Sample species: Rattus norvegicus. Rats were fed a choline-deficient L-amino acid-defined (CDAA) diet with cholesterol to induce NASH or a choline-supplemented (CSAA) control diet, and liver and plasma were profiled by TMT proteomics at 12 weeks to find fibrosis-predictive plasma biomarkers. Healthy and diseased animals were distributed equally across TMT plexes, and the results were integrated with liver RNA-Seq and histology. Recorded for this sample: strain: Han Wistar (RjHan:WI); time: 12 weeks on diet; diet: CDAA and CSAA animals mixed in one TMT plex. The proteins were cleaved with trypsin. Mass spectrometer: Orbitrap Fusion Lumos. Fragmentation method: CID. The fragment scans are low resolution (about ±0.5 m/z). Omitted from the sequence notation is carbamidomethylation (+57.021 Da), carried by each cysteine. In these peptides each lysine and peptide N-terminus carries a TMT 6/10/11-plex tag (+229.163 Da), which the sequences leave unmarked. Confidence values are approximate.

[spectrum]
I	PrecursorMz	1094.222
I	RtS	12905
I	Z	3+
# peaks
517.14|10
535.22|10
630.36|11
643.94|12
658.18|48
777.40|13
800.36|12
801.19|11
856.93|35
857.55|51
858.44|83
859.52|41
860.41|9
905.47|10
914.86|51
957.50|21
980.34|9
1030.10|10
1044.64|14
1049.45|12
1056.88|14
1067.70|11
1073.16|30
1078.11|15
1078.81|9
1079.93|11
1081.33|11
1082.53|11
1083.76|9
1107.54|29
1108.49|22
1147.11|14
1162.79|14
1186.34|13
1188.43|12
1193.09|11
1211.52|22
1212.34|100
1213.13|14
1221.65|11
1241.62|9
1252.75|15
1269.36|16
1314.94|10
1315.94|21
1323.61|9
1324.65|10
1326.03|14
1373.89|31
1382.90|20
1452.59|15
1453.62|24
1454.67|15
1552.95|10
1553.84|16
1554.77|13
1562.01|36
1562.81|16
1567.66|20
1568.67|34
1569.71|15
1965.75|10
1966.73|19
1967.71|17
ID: no confident match
Observed mass: 3279.644 Da